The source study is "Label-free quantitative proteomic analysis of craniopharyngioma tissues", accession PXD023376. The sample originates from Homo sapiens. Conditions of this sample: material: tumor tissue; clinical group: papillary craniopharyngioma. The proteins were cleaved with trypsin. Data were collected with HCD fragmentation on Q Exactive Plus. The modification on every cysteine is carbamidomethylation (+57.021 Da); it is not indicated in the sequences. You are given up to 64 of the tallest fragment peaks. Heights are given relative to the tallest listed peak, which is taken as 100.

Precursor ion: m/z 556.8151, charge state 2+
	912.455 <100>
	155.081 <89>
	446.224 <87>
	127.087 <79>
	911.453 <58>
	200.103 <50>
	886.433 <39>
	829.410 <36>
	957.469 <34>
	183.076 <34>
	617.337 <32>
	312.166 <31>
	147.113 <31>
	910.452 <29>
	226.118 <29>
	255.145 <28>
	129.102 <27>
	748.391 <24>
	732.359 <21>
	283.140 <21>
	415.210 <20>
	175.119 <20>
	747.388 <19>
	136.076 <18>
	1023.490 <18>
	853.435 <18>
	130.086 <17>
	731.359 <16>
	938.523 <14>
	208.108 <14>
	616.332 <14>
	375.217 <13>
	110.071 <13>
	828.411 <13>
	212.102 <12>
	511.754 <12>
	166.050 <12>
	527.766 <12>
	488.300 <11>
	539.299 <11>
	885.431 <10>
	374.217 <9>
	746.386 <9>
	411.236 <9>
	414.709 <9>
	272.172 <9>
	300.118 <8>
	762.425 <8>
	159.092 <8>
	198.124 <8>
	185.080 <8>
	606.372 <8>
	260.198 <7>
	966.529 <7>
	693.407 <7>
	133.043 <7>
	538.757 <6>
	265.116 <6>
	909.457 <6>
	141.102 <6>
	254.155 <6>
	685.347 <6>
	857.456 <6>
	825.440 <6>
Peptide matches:
  VRGPPVSCIK: 90%
Calculated monoisotopic mass: 1111.6172 Da | Precursor mass error: -1.4 ppm | Matched intensity: 12% | Backbone bonds with an ion: 6 of 9 | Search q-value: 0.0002 | From protein: Lactotransferrin (LTF, P02788) | Species: Homo sapiens | Order not fixed by the main ion series: V1-R2, G3-P5
Identified fragments:
147.113 → y1
129.102 → y1-H2O
853.435 → b8
130.086 → y1-NH3
938.523 → a9
606.372 → b6
260.198 → y2
966.529 → b9
693.407 → b7
133.043 → imm. C(cam)
254.155 → b5++
857.456 → y8
825.440 → a8